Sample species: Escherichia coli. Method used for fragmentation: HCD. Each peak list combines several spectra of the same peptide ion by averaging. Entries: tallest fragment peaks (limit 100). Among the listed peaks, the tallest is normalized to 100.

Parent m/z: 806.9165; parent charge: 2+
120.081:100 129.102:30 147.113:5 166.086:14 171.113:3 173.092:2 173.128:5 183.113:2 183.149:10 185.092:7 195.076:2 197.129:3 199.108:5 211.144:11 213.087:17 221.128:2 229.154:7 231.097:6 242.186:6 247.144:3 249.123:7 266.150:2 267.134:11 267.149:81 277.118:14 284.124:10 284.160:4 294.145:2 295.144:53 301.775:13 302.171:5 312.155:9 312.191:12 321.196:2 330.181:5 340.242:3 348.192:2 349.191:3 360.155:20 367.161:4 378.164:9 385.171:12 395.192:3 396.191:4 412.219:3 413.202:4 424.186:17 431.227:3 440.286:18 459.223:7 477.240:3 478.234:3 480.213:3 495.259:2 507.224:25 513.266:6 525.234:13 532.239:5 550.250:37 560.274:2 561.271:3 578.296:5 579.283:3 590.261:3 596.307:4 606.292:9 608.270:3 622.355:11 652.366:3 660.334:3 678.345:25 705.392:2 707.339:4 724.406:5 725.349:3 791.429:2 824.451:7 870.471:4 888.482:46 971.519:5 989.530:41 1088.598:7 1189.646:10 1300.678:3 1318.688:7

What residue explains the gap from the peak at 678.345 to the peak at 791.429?
Gap: 113.084 | Match: leucine or isoleucine (L/I) | Residue mass: 113.084

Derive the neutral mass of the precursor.
1611.818 Da = 2 × (m/z − 1.00728).

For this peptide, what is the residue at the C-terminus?
Phenylalanine (F).

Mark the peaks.
166.086 y1 +F
267.134 y2 +T
550.250 y5 +PDA
678.345 y6 +K
791.429 y7 +I
888.482 y8 +P
989.530 y9 +T
1088.598 y10 +V
1189.646 y11 +T
1318.688 y12 +E
295.144 b2 +FF
424.186 b3 +E
525.234 b4 +T
725.349 b6 +VT
249.123 y2-18
532.239 y5-18
660.334 y6-18
870.471 y8-18
971.519 y9-18
1300.678 y12-18
507.224 b4-18
606.292 b5-18
707.339 b6-18
267.149 a2
396.191 a3
171.113 internal TP-28
173.092 internal AT
183.149 internal PI-28
185.092 internal PD-28
199.108 internal TP
211.144 internal PI
213.087 internal PD
231.097 internal ET
242.186 internal IK
277.118 internal FE
284.124 internal PDA
284.160 internal TVT-18
302.171 internal TVT
312.191 internal TPI
360.155 internal FET-18
378.164 internal FET
385.171 internal PDAT
412.219 internal KPDA
440.286 internal TPIK
477.240 internal FETV
622.355 internal PIKPDA
120.081 immonium F

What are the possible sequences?
FFETVTPIKPDATF
Match probability: 0.99
Lower-ranked matches: none

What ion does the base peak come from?
Peak m/z 120.081 -> immonium F: the immonium ion of phenylalanine.

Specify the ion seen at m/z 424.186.
mz=424.186; ion=b3; description=the first 3 residues (FFE), charge 1+

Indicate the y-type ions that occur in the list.
y1, y2, y5, y6, y7, y8, y9, y10, y11 and y12.

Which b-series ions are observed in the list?
b2, b3, b4 and b6.